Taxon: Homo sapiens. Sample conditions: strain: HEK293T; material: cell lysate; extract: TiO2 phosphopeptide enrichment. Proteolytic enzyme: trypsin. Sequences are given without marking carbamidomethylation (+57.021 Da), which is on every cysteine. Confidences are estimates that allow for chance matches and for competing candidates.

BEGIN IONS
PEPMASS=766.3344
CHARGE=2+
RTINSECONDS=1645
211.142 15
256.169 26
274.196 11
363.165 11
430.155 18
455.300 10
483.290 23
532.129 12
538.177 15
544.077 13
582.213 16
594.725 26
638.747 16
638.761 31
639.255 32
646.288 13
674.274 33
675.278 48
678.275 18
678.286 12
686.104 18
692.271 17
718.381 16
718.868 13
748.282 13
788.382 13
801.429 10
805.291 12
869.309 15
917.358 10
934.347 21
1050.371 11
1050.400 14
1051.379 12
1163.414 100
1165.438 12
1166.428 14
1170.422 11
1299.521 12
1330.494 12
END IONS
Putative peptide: ALAINDECY(ph)QVR, high
Formula: C61H99N18O24PS
Monoisotopic mass: 1530.6538 Da
Mass error: +0.3 ppm
Explained intensity: 39%
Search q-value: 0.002
Precursor neutral mass: 1530.654 Da
Order not shown by the fragments: A1-L2, C8-R12
Matched peaks:
mz,ion
256.17,b3
455.30,a5
483.29,b5
532.13,CY(ph)Q internal
582.21,y8++
638.76,y9++
674.27,y10++
805.29,y5
934.35,y6
1163.41,y8
1330.49,y10-NH3